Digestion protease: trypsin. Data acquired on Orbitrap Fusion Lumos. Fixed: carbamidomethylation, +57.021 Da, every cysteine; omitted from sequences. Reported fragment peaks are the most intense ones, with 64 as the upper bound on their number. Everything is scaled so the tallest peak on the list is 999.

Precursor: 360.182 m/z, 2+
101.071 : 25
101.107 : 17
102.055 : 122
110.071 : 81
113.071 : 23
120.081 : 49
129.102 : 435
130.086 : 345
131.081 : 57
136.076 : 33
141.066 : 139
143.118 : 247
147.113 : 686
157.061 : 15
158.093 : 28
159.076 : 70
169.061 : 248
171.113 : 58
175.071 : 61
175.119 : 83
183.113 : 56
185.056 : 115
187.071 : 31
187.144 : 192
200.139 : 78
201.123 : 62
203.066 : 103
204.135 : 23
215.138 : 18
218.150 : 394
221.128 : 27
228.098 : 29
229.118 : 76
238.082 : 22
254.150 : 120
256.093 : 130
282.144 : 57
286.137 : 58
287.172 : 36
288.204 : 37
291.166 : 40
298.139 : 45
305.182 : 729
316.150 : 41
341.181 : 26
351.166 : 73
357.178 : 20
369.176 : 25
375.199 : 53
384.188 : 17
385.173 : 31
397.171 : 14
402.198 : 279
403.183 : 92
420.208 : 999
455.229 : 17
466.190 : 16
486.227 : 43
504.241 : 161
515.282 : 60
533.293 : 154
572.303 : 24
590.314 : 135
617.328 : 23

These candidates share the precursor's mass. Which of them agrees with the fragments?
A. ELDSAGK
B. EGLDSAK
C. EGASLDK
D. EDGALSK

Chosen: B (EGLDSAK). Match counts for b and y ions: 3 for A, 7 for B, 4 for C and 3 for D.

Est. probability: 0.99
Peak annotations:
- y1, 147.113
- y2, 218.150
- y3, 305.182
- y4, 420.208
- y5, 533.293
- y6, 590.314
- b2, 187.071
- y1-H2O, 129.102
- y1-NH3, 130.086
- y2-H2O, 200.139
- y2-NH3, 201.123
- y3-H2O, 287.172
- y4-H2O, 402.198
- y4-NH3, 403.183
- y5-H2O, 515.282
- y6-H2O, 572.303
- b2-H2O, 169.061
- b3-H2O, 282.144
- b4-H2O, 397.171
- a1, 102.055
- a2, 159.076
- int GL-CO, 143.118
- int GL, 171.113
- int DS-CO, 175.071
- int DS-H2O, 185.056
- int DS, 203.066
- int LD, 229.118
- int GLD, 286.137
- int LDS-H2O, 298.139
- int LDS, 316.150
- immonium K, 101.107